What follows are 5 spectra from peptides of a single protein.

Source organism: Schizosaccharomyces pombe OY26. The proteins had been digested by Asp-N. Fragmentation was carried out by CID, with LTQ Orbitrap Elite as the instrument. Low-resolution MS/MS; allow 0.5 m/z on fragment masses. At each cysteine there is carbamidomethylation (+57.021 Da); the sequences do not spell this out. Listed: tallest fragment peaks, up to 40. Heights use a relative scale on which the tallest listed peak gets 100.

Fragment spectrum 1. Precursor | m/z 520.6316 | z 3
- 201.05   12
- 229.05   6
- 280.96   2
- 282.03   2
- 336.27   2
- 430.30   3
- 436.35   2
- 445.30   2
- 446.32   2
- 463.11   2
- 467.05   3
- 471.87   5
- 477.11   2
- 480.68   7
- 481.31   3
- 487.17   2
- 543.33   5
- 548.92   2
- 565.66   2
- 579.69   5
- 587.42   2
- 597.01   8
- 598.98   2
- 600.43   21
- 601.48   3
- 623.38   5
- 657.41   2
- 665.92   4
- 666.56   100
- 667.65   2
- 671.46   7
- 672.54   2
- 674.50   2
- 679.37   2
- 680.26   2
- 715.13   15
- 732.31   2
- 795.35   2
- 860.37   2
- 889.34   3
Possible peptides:
1) DISSKTWAAGLKVAL, confident
Assigned peaks: a2 at 201.05 | b2 at 229.05 | y7(2+) at 336.27 | y4 at 430.30 | b8(2+) at 445.30 | b9(2+) at 480.68 | y5 at 543.33 | y6 at 600.43 | y6 isotope at 601.48 | y13-H2O(2+) at 657.41 | y13(2+) at 666.56 | y7 at 671.46 | y7 isotope at 672.54 | b13(2+) at 679.37 | b14(2+) at 715.13 | b8 at 889.34

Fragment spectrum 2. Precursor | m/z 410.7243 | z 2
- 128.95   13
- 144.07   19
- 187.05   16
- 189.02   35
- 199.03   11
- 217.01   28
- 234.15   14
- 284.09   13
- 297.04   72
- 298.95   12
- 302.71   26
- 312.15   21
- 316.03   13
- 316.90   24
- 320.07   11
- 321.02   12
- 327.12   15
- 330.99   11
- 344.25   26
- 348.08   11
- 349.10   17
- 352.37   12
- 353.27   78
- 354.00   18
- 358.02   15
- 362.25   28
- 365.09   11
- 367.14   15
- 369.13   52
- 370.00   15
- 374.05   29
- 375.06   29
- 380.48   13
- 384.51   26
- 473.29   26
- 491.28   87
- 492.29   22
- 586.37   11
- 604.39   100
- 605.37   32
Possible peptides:
1) DTLEKSK, fairly confident
2) SELEKSK, doubtful
Another sequence also explains some of the peaks.
Assigned peaks (top candidate): a2 at 189.02 | b2-H2O at 199.03 | b2 at 217.01 | y2 at 234.15 | y5(2+) at 302.71 | b3-H2O at 312.15 | y3-H2O or y6-H2O(2+) at 344.25 | y6(2+) at 353.27 | y3 at 362.25 | y4-H2O at 473.29 | y4 at 491.28 | y4 isotope at 492.29 | y5-H2O at 586.37 | y5 at 604.39 | y5 isotope at 605.37

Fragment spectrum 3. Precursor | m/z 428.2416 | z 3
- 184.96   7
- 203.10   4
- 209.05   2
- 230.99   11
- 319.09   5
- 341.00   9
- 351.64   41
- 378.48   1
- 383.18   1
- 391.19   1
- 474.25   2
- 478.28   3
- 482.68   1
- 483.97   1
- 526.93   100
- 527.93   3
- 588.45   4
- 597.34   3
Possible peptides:
1) DDPIRIVRDIA, confident
Assigned peaks: b2 at 230.99 | y9(3+) at 351.64 | y4 at 474.25 | y8(2+) at 478.28 | y9(2+) at 526.93 | b10-H2O(2+) at 588.45

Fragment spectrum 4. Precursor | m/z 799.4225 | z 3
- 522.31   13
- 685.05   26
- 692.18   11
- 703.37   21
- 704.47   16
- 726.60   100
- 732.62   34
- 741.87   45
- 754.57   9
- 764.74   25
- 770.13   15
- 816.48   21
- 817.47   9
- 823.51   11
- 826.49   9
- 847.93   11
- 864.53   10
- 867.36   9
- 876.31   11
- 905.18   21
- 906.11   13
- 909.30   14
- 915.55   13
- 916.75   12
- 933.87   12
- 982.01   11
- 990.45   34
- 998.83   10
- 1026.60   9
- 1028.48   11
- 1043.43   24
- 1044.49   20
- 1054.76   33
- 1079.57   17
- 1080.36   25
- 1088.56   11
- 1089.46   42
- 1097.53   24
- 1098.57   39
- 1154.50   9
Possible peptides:
1) [Acetyl]-MDKHFINDPEVLVLDGLKSLA, confident
Assigned peaks: b8(2+) at 522.31 | b11(2+) at 685.05 | y7 at 703.37 | y8 at 816.48 | y8 isotope at 817.47 | b15(2+) at 905.18 | y9 at 915.55 | b16(2+) at 933.87 | y18(2+) or b17(2+) at 990.45 | y10 at 1028.48 | b8 at 1043.43 | b8 isotope at 1044.49 | y19(2+) at 1054.76 | b19-H2O(2+) at 1088.56 | b19(2+) at 1097.53 | b20(2+) at 1154.50

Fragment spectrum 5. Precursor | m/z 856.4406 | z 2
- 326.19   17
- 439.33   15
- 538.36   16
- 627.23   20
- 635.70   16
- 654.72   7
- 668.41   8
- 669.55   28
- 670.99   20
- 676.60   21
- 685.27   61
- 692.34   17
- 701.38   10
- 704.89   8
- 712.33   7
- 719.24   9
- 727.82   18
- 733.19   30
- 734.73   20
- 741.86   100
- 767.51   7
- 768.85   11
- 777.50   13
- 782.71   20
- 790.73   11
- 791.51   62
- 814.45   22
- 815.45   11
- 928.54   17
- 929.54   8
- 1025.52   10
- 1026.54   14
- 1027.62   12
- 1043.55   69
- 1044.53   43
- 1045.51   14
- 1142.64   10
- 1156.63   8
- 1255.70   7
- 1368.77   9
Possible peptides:
1) [Acetyl]-MDKHFINDPEVLVL, confident
Assigned peaks: y6 at 669.55 | b11(2+) at 685.27 | b5 at 701.38 | y12(2+) at 712.33 | b12(2+) at 741.86 | y7-NH3 at 767.51 | b6 at 814.45 | b6 isotope at 815.45 | b7 at 928.54 | b7 isotope at 929.54 | b8-H2O at 1025.52 | b8-NH3 at 1026.54 | b8-NH3 isotope at 1027.62 | b8 at 1043.55 | b8 isotope at 1044.53 | b11 at 1368.77

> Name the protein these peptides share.
Dihydroxyacetone kinase 1 (dak1, O13902).

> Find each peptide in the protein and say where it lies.
MDKHFINDPEVLVL (1-14), MDKHFINDPEVLVLDGLKSLA (1-21), DDPIRIVRDIA (438-448), DTLEKSK (476-482), DISSKTWAAGLKVAL (483-497).

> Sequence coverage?
Residue count: 54 covered of 580 total (9%).